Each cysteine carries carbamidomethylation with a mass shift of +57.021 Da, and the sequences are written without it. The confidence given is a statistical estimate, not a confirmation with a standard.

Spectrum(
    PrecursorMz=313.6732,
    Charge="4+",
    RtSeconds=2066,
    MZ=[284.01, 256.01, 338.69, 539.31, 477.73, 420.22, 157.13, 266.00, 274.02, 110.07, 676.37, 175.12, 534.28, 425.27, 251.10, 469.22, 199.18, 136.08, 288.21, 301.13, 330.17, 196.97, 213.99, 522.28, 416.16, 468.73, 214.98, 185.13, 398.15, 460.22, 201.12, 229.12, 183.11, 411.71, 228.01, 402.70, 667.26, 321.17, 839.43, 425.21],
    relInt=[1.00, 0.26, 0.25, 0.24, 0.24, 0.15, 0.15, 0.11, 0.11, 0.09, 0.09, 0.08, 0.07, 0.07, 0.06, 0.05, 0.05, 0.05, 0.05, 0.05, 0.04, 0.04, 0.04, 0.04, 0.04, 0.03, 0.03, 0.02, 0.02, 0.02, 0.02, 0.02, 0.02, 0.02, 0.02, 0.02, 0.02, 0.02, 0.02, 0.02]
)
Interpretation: ALLDYHNHIR
Conf.: near certain, 99%
Modified residues: none; Monoisotopic mass: 1250.6520 Da; Precursor mass error: +9.3 ppm; Intensity explained: 50%; Source protein: Peptidase inhibitor R3HDML (R3HDML, Q9H3Y0); Protein positions: 65-74; Observed mass: 1250.664 Da
Fragment matches:
175.12	y1
288.21	y2
425.27	y3
539.31	y4
676.37	y5
338.69	y5²⁺
839.43	y6
420.22	y6²⁺
477.73	y7²⁺
534.28	y8²⁺
185.13	b2
522.28	y4-NH3
330.17	y5-NH3²⁺
411.71	y6-NH3²⁺
468.73	y7-H2O²⁺
469.22	y7-NH3²⁺
157.13	a2
201.12	int(LD-CO)
229.12	int(LD)
301.13	int(YH)
416.16	int(DYH)
110.07	imm(H)
136.08	imm(Y)

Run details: This one is from Homo sapiens. Fragmented using HCD.